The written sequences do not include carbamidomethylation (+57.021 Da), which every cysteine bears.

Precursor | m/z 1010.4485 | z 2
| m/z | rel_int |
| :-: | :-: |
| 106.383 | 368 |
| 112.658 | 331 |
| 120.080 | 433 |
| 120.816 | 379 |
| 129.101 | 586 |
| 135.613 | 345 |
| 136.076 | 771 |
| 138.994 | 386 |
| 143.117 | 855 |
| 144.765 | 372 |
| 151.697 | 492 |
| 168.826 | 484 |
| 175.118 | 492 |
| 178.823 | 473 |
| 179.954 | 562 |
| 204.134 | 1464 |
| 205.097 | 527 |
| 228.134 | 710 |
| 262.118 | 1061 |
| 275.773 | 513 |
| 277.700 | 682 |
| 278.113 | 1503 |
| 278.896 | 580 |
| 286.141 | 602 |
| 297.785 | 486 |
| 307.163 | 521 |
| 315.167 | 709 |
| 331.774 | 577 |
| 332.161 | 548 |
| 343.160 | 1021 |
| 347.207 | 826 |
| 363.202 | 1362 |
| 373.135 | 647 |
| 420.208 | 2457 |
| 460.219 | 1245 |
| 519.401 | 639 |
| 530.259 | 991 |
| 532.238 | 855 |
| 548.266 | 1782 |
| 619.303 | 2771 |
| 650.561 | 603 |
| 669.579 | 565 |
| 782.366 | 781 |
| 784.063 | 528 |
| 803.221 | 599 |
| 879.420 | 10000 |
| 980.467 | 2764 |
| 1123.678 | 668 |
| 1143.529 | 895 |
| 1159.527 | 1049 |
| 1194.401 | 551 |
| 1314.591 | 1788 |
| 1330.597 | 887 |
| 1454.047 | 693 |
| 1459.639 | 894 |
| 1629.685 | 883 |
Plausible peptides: no confident match
Measured neutral mass: 2018.882 Da

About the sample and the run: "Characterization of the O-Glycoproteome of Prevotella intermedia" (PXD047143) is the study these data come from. In terms of species, the sample is from Prevotella intermedia ATCC 25611 = DSM 20706. Experimental condition: strain: ATCC 25611. Proteolytic enzyme: trypsin. Mass spectrometer used: Orbitrap Fusion Lumos.